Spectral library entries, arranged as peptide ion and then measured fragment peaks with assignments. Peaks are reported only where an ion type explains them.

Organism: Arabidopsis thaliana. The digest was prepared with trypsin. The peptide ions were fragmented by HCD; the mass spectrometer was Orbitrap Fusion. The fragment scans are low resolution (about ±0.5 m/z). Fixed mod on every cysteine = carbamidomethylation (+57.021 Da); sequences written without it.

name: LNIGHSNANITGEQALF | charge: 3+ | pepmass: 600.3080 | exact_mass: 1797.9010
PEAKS
165.99 <999> = y1
200.09 <412> = a2
228.14 <511> = b2
279.06 <262> = y2
313.12 <295> = a3
341.07 <232> = b3
460.27 <374> = y4-H2O
461.22 <469> = b9^2 or y4-NH3
517.79 <345> = b10^2
921.45 <590> = b9
922.33 <272> = b9 M+1
1034.40 <459> = b10
1321.67 <226> = b13
ID confidence: confident

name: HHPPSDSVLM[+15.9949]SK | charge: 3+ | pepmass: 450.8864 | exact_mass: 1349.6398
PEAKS
234.05 <370> = y2
275.07 <999> = b2
354.12 <321> = b3-H2O
381.12 <293> = y3
441.85 <219> = y8^2
494.20 <445> = y4
ID confidence: confident